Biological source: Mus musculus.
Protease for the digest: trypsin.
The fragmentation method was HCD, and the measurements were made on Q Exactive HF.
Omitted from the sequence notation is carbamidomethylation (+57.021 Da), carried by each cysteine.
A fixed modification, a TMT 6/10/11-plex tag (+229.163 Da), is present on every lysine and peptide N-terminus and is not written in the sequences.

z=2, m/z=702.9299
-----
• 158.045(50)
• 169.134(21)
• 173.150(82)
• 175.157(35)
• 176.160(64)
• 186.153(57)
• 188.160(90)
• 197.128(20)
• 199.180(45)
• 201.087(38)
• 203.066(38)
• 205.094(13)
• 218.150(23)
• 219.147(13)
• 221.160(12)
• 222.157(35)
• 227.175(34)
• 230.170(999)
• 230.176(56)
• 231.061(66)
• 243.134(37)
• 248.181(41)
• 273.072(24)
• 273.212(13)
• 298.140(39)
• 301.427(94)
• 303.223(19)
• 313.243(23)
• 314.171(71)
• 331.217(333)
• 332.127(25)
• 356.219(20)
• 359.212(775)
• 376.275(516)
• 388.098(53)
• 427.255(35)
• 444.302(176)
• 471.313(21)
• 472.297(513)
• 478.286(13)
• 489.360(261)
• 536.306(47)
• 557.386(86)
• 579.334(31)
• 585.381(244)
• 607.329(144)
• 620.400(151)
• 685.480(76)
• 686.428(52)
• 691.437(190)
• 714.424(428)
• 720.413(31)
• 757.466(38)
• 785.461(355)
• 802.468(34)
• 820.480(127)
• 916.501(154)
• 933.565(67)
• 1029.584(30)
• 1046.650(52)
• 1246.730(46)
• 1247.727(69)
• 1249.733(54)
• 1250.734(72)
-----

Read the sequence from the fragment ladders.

In neutral form, the 2+ precursor at m/z 702.9299 has a mass of 1403.845 Da.

y series read C-terminus first; origin at water plus a proton (19.018):
y1 376.275: +357.257 = K(+229.16)
y2 489.360: +113.085 = L/I
y3 620.400: +131.040 = M
y4 691.437: +71.037 = A
y5 820.480: +129.043 = E
y6 933.565: +113.085 = L/I
y7 1046.650: +113.085 = L/I
Mass difference, last y ion to MH+: 358.20 = E with the terminal +229.16

Reading from the N-terminal end, the b series starts at a proton (1.007):
b1 359.212: +358.205 = E with the terminal +229.16
b2 472.297: +113.085 = L/I
b3 585.381: +113.084 = L/I
b4 714.424: +129.043 = E
b5 785.461: +71.037 = A
b6 916.501: +131.040 = M
b7 1029.584: +113.083 = L/I
Final b -> MH+ less water: 357.26 = K(+229.16)

Matched peptide: ELIEAMLK. Calculated mass: 1403.846 Da. The steps do not tell L from I, so the letters chosen there are not shown by the ladders.

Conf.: 99%
Fragment ions: 376.275 = y1, 489.360 = y2, 620.400 = y3, 691.437 = y4, 820.480 = y5, 933.565 = y6, 1046.650 = y7, 359.212 = b1, 472.297 = b2, 585.381 = b3, 714.424 = b4, 785.461 = b5, 916.501 = b6, 1029.584 = b7, 802.468 = y5-18, 331.217 = a1, 444.302 = a2, 557.386 = a3, 686.428 = a4, 757.466 = a5, 199.180 = int(LI-28), 201.087 = int(EA), 227.175 = int(LI), 243.134 = int(IE), 314.171 = int(IEA), 332.127 = int(EAM), 356.219 = int(LIE), 427.255 = int(LIEA), 230.170 = whole tag